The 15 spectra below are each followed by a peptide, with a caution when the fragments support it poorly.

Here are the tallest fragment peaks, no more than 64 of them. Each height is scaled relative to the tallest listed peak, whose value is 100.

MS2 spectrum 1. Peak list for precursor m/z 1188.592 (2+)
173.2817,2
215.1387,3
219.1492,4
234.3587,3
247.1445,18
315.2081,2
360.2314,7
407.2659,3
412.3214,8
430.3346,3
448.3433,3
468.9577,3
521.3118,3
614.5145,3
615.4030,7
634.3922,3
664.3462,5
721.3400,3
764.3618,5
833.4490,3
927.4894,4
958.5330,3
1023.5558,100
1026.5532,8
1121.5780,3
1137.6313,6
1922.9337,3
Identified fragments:
219.1492,a2
247.1445,b2
360.2314,b3
407.2659,y3
521.3118,y4
634.3922,y5
Putative peptide: VFITDDFHDMMPKYLNFIK as its M+2 isotope 0.90
Share of listed intensity explained: 17%; Species: Danio rerio

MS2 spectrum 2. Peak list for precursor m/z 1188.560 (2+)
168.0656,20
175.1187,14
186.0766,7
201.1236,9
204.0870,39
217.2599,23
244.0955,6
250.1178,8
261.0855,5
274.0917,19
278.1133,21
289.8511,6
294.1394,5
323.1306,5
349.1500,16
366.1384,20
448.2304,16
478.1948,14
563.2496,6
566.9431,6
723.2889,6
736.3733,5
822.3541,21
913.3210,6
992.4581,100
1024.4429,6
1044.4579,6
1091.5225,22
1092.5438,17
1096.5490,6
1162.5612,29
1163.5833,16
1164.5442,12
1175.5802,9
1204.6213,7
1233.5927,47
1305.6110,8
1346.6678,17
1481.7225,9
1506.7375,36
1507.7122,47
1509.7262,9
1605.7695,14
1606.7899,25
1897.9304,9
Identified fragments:
175.1187,y1
250.1178,a2
261.0855,b2-NH3
278.1133,b2
349.1500,b3
448.2304,y3
478.1948,b4
563.2496,y4
723.2889,y5
822.3541,y6
992.4581,y8
1091.5225,y9
1162.5612,y10
1233.5927,y11
1346.6678,y12
1506.7375,y13
1605.7695,y14
Putative peptide: NYAEYQVC(+57.02)LAAVGLVC(+57.02)DLC(+57.02)R as its M+2 isotope 0.99
Share of listed intensity explained: 52%; Species: Danio rerio

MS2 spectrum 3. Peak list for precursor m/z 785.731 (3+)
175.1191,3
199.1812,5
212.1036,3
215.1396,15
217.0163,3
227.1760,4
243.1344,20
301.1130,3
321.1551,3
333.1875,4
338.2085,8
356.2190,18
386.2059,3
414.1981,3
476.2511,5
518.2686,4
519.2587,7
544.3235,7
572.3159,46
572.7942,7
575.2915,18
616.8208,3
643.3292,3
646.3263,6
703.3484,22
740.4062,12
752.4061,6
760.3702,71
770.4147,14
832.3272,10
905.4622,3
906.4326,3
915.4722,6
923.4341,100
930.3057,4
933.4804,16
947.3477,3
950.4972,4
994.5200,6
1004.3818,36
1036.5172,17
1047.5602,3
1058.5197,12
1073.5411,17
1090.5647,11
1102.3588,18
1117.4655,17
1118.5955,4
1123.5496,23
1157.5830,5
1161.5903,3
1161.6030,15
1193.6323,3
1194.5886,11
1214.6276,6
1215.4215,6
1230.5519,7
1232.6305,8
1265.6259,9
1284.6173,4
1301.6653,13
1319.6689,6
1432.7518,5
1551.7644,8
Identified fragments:
175.1191,y1
321.1551,int YR(+0.98)
333.1875,y3
518.2686,y5
519.2587,int PTYR(+0.98)
544.3235,a5
572.3159,b5
572.7942,b10-NH3++
575.2915,y6
616.8208,b11++
646.3263,y7
703.3484,y8
752.4061,b7-H2O
760.3702,y9
770.4147,b7
915.4722,b8-H2O
923.4341,y10
933.4804,b8
1036.5172,y11
1073.5411,b9-NH3
1090.5647,b9
1123.5496,y12
1161.6030,b10
1194.5886,y13
1214.6276,b11-H2O
1232.6305,b11
1265.6259,y14
1301.6653,b12-H2O
1319.6689,b12
1432.7518,b13
Putative peptide: RTTNVPTYR(+0.98)AASIYGGAGGQGTR 0.99
Share of listed intensity explained: 64%

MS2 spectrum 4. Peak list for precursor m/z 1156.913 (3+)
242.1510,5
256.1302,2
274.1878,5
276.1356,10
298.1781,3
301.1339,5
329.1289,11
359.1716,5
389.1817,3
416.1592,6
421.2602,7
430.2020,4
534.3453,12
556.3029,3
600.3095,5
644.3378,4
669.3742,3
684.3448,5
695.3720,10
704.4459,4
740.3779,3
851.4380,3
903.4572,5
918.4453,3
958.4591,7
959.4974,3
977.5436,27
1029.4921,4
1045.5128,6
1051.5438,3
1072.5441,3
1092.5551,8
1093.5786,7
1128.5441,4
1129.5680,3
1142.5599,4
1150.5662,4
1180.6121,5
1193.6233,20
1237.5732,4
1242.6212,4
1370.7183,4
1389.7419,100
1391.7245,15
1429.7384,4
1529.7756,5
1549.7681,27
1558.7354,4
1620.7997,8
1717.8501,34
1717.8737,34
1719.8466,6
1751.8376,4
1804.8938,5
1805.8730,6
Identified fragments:
242.1510,int LQ
256.1302,int SPA
274.1878,y2
276.1356,int QF
298.1781,int PVT
329.1289,int PAC(+57.02)
359.1716,int PFN
416.1592,int SPAC(+57.02)
421.2602,y3
534.3453,y4
600.3095,b6
684.3448,b7-NH3
695.3720,y13++
704.4459,y6
977.5436,y9
1029.4921,b10
1092.5551,y10
1150.5662,prec-H2O+++
1193.6233,y11
1389.7419,y13
1549.7681,y14
1620.7997,y15
1717.8501,y16
1804.8938,y17
Putative peptide: GLPFNATAEQVLQFFSPAC(+57.02)PVTDGSEGILFVR as its M+1 isotope 0.45; GLPFNATAEQ(+0.98)VLQFFSPAC(+57.02)PVTDGSEGILFVR 0.20; GLPFNATAEQVLQ(+0.98)FFSPAC(+57.02)PVTDGSEGILFVR 0.10; GLPFN(+0.98)ATAEQVLQFFSPAC(+57.02)PVTDGSEGILFVR 0.10; another sequence or form 0.15
Species: Danio rerio

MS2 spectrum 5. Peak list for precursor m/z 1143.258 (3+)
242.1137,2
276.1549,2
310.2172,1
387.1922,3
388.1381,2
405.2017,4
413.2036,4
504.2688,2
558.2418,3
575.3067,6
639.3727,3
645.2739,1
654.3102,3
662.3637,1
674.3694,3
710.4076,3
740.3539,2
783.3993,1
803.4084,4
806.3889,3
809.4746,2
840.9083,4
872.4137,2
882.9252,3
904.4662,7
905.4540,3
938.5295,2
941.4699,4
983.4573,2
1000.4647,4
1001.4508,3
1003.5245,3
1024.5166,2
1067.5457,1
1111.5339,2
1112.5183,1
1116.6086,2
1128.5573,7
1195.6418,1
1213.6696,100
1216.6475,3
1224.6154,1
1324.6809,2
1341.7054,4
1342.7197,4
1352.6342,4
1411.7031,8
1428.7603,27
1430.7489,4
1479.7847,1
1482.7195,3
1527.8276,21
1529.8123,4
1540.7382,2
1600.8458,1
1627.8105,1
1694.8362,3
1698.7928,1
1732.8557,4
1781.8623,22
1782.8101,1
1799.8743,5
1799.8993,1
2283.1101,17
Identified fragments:
276.1549,y2
387.1922,y3-H2O
388.1381,int EEE
405.2017,y3
413.2036,int PSVE
504.2688,y4
558.2418,b5
575.3067,y5
639.3727,int PLVTEV
645.2739,b6
662.3637,y12-H2O++
674.3694,y6
740.3539,b7-H2O
803.4084,y7
840.9083,b16-H2O++
872.4137,b8
904.4662,y8
941.4699,b18-NH3++
1000.4647,b9
1003.5245,y9
1111.5339,b10-NH3
1116.6086,y10
1128.5573,b10
1195.6418,y11-H2O
1213.6696,y11
1324.6809,y12-NH3
1341.7054,y12
1342.7197,y12 M+1
1411.7031,b13
1428.7603,y13
1527.8276,y14
1540.7382,b14
1627.8105,b15
1698.7928,b16
1781.8623,b17-H2O
1782.8101,b17-NH3
1799.8743,b17
Putative peptide: AVEEESLNQKPSVESATVVSQPLVTEVAVEEK as its M+2 isotope 0.99
Share of listed intensity explained: 78%; Species: Danio rerio

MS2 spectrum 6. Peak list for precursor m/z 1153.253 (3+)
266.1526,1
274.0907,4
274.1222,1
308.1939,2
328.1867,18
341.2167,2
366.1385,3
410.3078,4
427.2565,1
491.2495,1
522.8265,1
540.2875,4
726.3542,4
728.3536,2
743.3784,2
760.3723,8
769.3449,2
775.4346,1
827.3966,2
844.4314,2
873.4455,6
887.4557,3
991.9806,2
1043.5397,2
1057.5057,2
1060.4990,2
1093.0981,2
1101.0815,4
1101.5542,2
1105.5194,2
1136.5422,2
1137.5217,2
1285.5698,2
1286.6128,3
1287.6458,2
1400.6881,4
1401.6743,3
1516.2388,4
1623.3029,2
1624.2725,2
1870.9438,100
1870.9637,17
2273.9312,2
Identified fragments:
308.1939,int PPL
328.1867,b3
427.2565,b4
540.2875,y4
726.3542,b7-NH3
760.3723,y6
844.4314,b8
873.4455,y7
887.4557,y16++
1136.5422,y20++
1400.6881,y13
1870.9438,y17
Putative peptide: IVDVTNTTIDISWQPPLYNGGGEILGYHVER as its M+1 isotope 0.65; IVDVTN(+0.98)TTIDISWQPPLYNGGGEILGYHVER 0.15; IVDVTNTTIDISWQ(+0.98)PPLYNGGGEILGYHVER 0.05
Species: Danio rerio

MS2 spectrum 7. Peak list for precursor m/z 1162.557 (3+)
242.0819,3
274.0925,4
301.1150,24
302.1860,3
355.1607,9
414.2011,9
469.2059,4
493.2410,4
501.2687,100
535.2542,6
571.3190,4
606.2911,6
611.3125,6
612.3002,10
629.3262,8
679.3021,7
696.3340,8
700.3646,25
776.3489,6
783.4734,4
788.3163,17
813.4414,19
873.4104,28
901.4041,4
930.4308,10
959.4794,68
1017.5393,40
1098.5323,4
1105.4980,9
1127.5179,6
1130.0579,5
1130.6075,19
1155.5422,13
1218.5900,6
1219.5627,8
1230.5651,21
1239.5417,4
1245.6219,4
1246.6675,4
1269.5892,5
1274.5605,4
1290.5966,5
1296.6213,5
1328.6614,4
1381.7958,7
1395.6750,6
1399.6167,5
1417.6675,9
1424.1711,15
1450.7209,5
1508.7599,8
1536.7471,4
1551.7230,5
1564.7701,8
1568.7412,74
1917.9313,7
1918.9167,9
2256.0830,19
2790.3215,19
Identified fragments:
301.1150,b3
355.1607,int PQE
414.2011,b4
469.2059,int P(+15.99)GPSGG
493.2410,int PGAP(+15.99)GP
501.2687,y4
535.2542,int PPGP(+15.99)P(+15.99)G
611.3125,y5-H2O
612.3002,y5-NH3
629.3262,y5
679.3021,b8-NH3
696.3340,b8
700.3646,y6
776.3489,b9-NH3
813.4414,y7
873.4104,b10-NH3
930.4308,b11-NH3
959.4794,y19++
1017.5393,y9
1130.6075,y10
1155.5422,b13-H2O
1230.5651,b14
1395.6750,y29++
1424.1711,y30++
1450.7209,y31-H2O++
1536.7471,y33++
1551.7230,b18-NH3
1568.7412,b18
1917.9313,y19
2256.0830,y23
2790.3215,y29
Putative peptide: NGEIGPAGPPGP(+15.99)P(+15.99)GP(+15.99)PGAP(+15.99)GPSGGGFDIGFIAQPQEK 0.25; another sequence or form 0.75

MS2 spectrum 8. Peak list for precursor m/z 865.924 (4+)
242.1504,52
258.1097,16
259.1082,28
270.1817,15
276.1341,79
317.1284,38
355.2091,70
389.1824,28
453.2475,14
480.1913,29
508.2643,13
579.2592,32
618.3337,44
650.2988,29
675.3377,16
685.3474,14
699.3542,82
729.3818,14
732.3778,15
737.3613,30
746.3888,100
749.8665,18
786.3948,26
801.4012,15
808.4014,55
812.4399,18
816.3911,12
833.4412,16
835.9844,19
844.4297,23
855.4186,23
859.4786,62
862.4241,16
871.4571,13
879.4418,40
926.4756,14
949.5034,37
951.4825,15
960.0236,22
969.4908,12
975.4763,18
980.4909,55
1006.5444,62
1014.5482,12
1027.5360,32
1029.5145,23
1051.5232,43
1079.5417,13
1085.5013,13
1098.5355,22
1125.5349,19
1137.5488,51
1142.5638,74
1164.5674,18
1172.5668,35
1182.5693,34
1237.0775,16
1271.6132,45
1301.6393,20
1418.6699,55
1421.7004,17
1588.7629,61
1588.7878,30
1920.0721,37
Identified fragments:
259.1082,b2-NH3
270.1817,int LVG
276.1341,b2
355.2091,y3
389.1824,int AVM(+15.99)A
699.3542,y6
749.8665,y14-H2O++
808.4014,y15++
812.4399,y7
926.4756,y8
1027.5360,y9
1125.5349,y10-NH3
1142.5638,y10
1182.5693,y11-NH3
1301.6393,y24-H2O++
Putative peptide: FQSSAVM(+15.99)ALQEASEAYLVGLFGDTNLC(+57.02)AIHAK as its M+3 isotope 0.75; FQSSAVM(+15.99)ALQ(+0.98)EASEAYLVGLFGDTNLC(+57.02)AIHAK as its M+2 isotope 0.10
Species: Danio rerio

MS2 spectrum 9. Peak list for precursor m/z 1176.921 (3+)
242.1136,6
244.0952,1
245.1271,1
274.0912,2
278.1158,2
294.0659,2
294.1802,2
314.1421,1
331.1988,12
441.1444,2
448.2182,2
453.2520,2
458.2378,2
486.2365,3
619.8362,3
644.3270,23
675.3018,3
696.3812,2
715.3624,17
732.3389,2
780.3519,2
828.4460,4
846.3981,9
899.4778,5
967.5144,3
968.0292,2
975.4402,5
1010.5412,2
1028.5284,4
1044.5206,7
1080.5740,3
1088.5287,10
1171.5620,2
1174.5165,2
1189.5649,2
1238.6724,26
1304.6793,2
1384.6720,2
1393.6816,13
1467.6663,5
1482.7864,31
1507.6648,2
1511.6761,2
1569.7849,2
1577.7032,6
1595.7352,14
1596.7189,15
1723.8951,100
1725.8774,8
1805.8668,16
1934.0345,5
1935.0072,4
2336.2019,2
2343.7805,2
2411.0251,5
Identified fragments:
242.1136,int PGS
244.0952,int DGA
245.1271,int PF
331.1988,y3
486.2365,int PGSPF
619.8362,y12++
644.3270,y6
715.3624,y7
828.4460,y8
846.3981,b7
899.4778,y9
967.5144,y19++
975.4402,b8
1028.5284,y10
1088.5287,b9
1171.5620,b10-H2O
1189.5649,b10
1238.6724,y12
1467.6663,b12
1482.7864,y14
1507.6648,b13-NH3
1577.7032,b14-H2O
1595.7352,b14
1723.8951,y17
1805.8668,b16
1934.0345,y19
Putative peptide: DK(+57.02)GPYEVELTYDGAPIPGSPFPIEAIAPTDPSK 0.50; D(+57.02)KGPYEVELTYDGAPIPGSPFPIEAIAPTDPSK 0.10; DKGPYE(+57.02)VELTYDGAPIPGSPFPIEAIAPTDPSK 0.05; another sequence or form 0.35

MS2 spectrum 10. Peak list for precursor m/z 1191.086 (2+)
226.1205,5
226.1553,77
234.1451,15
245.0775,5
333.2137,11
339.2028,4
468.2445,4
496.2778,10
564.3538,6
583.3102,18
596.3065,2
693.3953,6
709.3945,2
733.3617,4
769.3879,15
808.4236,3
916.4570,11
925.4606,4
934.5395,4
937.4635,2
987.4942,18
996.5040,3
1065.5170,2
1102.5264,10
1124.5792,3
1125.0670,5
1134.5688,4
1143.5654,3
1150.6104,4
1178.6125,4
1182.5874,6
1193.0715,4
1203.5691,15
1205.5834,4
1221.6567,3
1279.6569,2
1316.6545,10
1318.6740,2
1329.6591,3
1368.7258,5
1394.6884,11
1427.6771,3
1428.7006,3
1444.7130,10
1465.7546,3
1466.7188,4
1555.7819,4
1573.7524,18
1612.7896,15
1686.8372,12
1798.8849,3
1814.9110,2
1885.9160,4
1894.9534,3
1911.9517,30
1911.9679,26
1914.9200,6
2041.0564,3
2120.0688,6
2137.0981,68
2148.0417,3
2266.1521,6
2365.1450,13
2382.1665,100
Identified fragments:
733.3617,y13++
916.4570,b8
987.4942,b9
1102.5264,b10
1178.6125,y10
1182.5874,prec-NH3++
1203.5691,b11
1279.6569,y11
1394.6884,y12
1798.8849,b16-H2O
Putative peptide: RSQSETQVADTEQSRIATAM(+15.99)R 0.30; GIPSDIDAAFQ(+0.98)DRFGFAHFLR 0.15; another sequence or form 0.55

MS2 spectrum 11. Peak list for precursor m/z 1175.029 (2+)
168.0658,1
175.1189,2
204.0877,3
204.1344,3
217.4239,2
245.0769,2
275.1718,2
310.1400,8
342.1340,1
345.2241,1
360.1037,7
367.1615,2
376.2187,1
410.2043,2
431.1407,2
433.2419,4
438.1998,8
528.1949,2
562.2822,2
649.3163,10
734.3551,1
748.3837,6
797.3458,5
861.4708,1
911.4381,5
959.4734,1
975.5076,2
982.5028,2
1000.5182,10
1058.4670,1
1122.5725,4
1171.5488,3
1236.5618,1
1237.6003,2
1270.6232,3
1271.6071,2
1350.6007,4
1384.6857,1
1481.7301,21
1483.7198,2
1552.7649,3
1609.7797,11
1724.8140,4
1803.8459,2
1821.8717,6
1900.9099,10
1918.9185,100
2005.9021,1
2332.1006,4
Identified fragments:
204.1344,y2
245.0769,b2
275.1718,y3
310.1400,int PPN(+0.98)
360.1037,b3
367.1615,int PPN(+0.98)G
376.2187,y4
431.1407,b4
433.2419,y5
438.1998,int PPN(+0.98)GA
528.1949,b5
562.2822,y6
649.3163,y7
734.3551,int PFDFNI
748.3837,y8
861.4708,y9
911.4381,y18++
975.5076,y10
1122.5725,y11
1237.6003,y12
1384.6857,y13
1481.7301,y14
1552.7649,y15
1609.7797,y16
1724.8140,y17
1803.8459,y18-H2O
1821.8717,y18
1900.9099,y19-H2O
1918.9185,y19
Putative peptide: DEDAPPN(+0.98)GAPFDFNIVSEGTAGK 0.99
Share of listed intensity explained: 82%; Species: Danio rerio

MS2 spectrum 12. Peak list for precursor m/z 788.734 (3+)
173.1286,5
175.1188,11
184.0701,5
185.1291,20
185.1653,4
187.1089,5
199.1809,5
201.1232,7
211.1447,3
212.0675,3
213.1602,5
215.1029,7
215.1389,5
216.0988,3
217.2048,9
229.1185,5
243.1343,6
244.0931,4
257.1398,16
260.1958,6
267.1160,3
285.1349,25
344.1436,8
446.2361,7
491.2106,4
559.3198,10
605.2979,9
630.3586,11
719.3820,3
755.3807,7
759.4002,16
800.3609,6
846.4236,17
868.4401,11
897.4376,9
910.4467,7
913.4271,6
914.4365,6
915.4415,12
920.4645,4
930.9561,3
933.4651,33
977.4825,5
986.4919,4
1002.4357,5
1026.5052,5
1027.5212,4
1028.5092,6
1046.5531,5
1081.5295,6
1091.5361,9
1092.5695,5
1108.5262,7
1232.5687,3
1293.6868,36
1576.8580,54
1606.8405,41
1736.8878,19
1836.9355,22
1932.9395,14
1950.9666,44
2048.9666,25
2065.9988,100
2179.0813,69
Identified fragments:
175.1188,y1
185.1291,b2
605.2979,y4
800.3609,y6-NH3
868.4401,y14++
910.4467,y15-NH3++
913.4271,y7-NH3
914.4365,y7-NH3 M+1
1081.5295,y18-H2O++
1606.8405,y13
1836.9355,y15
2048.9666,y17-H2O
Putative peptide: AIIDN(+0.98)TESYTLLVIPDC(+57.02)NRR 0.65; AIIDNTESYTLLVIPDC(+57.02)NRR as its M+1 isotope 0.20; another sequence or form 0.15
Species: Danio rerio

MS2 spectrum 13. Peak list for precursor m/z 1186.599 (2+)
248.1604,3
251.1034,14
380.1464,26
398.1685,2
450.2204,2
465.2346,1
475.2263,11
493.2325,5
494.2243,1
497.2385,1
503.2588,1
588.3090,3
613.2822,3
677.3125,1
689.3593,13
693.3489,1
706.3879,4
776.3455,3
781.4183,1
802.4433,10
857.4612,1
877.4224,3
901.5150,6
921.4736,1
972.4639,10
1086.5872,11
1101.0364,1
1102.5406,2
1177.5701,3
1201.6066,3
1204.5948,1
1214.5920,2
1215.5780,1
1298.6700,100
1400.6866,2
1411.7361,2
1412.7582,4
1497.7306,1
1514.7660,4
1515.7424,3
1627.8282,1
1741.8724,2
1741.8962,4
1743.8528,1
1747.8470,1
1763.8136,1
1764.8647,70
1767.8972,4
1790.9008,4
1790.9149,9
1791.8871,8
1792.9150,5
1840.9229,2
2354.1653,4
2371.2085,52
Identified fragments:
248.1604,y2
450.2204,y4
613.2822,y5
776.3455,y6
857.4612,b8
972.4639,y8
1101.0364,y19++
1177.5701,prec-NH3++
1214.5920,y10
1400.6866,y12
1497.7306,y13-NH3
1514.7660,y13
1627.8282,y14
1741.8724,y15
1741.8962,b16-NH3
1840.9229,y16
Putative peptide: GIC(+57.02)SLVNLNSVNKPVYYSDTK as its M+1 isotope 0.90
Share of listed intensity explained: 11%

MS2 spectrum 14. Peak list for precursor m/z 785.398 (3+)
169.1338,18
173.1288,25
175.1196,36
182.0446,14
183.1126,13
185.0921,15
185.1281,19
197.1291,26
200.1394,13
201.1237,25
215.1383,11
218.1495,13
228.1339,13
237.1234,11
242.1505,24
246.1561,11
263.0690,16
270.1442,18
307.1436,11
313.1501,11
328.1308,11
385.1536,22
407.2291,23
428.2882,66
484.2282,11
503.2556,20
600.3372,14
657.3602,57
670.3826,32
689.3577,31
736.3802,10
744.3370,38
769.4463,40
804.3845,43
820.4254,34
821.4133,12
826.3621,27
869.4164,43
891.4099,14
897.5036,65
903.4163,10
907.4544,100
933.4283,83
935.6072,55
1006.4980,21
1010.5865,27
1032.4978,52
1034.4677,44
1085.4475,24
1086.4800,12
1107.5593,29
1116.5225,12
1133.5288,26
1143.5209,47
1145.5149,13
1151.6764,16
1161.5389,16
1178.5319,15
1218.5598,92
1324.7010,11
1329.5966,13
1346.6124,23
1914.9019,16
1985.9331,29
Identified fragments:
200.1394,y2-H2O
201.1237,y2-NH3
218.1495,y2
237.1234,a2
428.2882,y4
600.3372,y6
657.3602,y7
820.4254,y8
903.4163,b8
907.4544,y9
1034.4677,b9
1107.5593,y11
1116.5225,b10-NH3
1133.5288,b10
Putative peptide: YTPVQQGEMVITVSYGGDPIAK as its M+1 isotope 0.90
Share of listed intensity explained: 26%; Species: Danio rerio

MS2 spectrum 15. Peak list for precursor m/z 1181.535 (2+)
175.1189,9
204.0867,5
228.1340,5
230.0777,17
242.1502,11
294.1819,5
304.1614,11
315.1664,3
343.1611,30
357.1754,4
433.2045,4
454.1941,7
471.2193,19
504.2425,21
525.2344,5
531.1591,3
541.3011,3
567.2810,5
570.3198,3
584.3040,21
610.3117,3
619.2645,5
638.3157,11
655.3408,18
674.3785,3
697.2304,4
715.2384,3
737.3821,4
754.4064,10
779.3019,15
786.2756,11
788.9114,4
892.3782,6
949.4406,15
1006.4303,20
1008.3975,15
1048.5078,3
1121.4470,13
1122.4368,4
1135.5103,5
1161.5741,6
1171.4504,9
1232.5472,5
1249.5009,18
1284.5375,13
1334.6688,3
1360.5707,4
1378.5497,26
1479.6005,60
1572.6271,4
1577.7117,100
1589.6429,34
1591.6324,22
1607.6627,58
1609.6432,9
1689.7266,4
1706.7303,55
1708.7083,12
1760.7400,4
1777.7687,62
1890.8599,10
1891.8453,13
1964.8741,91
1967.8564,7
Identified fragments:
175.1189,y1
228.1340,int VQ
230.0777,b2
242.1502,int LQ
304.1614,y2
315.1664,a3
343.1611,b3
357.1754,int DLQ
433.2045,y3
454.1941,b4-NH3
471.2193,b4
504.2425,y4
567.2810,b5-NH3
584.3040,b5
619.2645,y5
638.3157,b6-NH3
655.3408,b6
737.3821,b7-NH3
754.4064,b7
779.3019,y6
892.3782,y7
1006.4303,y8
1121.4470,y9
1249.5009,y10
1378.5497,y11
1479.6005,y12
1589.6429,y13-H2O
1607.6627,y13
1706.7303,y14
1760.7400,y15-NH3
1777.7687,y15
1890.8599,y16
Putative peptide: NDLQLAVQTEQDNLC(+57.02)DAEER as its M+1 isotope 0.99
Share of listed intensity explained: 60%; Species: Danio rerio

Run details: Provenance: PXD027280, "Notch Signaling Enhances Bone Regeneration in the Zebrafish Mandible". The sample material stems from Danio rerio. The study asks how Notch signaling affects bone regeneration after mandibular injury in zebrafish, using pharmacological Notch inhibition and conditional transgenic Notch stimulation. Proteomics of the regenerating mandible tissue was used to examine how Notch shapes the metabolic landscape of the callus. Protein cleavage by trypsin. The peptides were measured on Q Exactive HF. Where isotope peaks gave a fragment's charge, it was converted to its singly charged m/z.